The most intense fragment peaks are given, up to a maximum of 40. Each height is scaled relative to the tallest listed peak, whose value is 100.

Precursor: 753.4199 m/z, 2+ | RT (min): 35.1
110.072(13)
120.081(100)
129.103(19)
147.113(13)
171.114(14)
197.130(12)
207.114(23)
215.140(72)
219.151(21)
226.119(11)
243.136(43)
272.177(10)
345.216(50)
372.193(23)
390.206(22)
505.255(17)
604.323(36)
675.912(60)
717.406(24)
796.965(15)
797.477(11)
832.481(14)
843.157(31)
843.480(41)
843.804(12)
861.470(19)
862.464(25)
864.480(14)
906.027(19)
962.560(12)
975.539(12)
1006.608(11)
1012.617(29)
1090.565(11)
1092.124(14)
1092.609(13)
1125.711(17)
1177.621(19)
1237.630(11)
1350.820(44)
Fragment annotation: y9 861.470; b2 171.114; Imm-F 120.081
Leading candidate: VAVFDLGGGLPAAYR 60%; LEVVEAFRKSGNR picked at isotope +1 10%; something unlisted 30%
Different peptides fit this precursor.
Precursor neutral mass: 1504.825 Da

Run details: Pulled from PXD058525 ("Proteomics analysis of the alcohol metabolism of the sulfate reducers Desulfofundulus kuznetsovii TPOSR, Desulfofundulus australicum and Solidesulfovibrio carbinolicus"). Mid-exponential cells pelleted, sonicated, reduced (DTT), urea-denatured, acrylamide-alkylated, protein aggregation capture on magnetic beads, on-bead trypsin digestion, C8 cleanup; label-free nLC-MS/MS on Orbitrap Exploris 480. Sample conditions: material: cells; genotype: wild type; treatment: electron donor: ethanol; dose: 20 mM; medium: sulfate basal medium with cobalt and vitamin B12; time: mid-exponential phase. For digestion, trypsin was used. The mass spectrometer used was Orbitrap Exploris 480, with HCD as the fragmentation method.